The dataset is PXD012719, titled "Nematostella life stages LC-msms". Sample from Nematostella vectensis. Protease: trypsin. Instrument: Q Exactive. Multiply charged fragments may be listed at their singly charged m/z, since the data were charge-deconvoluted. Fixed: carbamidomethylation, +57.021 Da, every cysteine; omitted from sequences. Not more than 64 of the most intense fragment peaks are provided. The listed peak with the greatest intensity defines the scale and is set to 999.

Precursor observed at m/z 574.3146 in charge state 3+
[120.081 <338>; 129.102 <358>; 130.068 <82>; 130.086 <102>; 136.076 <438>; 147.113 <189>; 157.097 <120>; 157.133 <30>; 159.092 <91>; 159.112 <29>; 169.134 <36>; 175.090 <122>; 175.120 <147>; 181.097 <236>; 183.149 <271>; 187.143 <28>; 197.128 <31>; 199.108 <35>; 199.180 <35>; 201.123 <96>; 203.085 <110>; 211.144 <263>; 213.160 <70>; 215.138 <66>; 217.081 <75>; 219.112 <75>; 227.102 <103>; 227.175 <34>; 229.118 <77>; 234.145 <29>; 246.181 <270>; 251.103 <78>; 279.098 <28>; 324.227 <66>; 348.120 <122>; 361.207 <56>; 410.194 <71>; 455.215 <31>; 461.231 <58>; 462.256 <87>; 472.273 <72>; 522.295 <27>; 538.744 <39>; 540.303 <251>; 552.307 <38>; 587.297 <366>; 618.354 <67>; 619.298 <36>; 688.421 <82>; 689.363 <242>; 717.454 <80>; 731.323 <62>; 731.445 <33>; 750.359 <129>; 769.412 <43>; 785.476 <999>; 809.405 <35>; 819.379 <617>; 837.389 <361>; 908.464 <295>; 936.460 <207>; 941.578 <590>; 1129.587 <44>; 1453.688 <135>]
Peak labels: y1 +K (147.113) | y2 +V (246.181) | y3 +D (361.207) | y4 +T (462.256) | y6 +LI (688.421) | y7 +P (785.476) | b4 (472.273) | b5 +D (587.297) | b6 +Y (750.359) | b7 +S (837.389) | b8 +V (936.460) | y1-H2O (129.102) | y1-NH3 (130.086) | b7-H2O (819.379) | b7-H2O++ (410.194) | a8 (908.464) | internal VP-CO (169.134) | internal MA-CO (175.090) | internal PL-CO (183.149) | internal IT-CO (187.143) | internal VP (197.128) | internal LI-CO (199.180) | internal ID-CO (201.123) | internal MA (203.085) | internal PL (211.144) | internal IT (215.138) | internal TD (217.081) | internal LI (227.175) | internal ID (229.118) | internal YS (251.103) | internal DY (279.098) | internal PLI (324.227) | internal PLITD (540.303) | immonium Y (136.076)
Potential peptides:
  RMAIDYSVPLITDVK [0.99]
Mods: none
Formula: C77H129N19O23S
Share of listed intensity explained: 67%
Bonds covered: 10 of 14
Neutral mass: 1719.922 Da